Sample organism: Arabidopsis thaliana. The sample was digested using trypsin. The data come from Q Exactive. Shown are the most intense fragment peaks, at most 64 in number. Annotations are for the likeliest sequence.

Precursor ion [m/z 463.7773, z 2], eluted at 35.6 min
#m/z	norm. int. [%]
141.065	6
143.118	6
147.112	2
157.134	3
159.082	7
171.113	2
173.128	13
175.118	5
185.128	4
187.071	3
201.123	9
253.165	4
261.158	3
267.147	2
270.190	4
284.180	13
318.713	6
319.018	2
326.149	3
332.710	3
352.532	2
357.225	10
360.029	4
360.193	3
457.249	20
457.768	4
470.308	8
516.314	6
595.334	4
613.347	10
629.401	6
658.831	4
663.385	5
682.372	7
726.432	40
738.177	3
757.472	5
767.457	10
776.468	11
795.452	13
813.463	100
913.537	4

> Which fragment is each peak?
173.128: a(2), 201.123: b(2), 270.190: int(LR), 284.180: b(5)(2+), 332.710: b(6)(2+), 357.225: int(SLR), 360.193: y(3), 457.249: y(4), 470.308: b(4), 613.347: y(5), 726.432: y(6), 767.457: a(7), 795.452: b(7), 813.463: y(7)

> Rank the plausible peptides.
ISLRPPML
Confidence in the match: very strong, 99%

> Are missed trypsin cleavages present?
Zero missed sites.

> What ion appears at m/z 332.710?
The peak at m/z 332.710 comes from b(6)(2+), that is, the first 6 residues (ISLRPP), charge 2+.

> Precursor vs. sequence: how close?
Theoretical m/z 463.7782; mass error -2.0 ppm.

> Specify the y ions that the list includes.
y3, y4, y5, y6 and y7.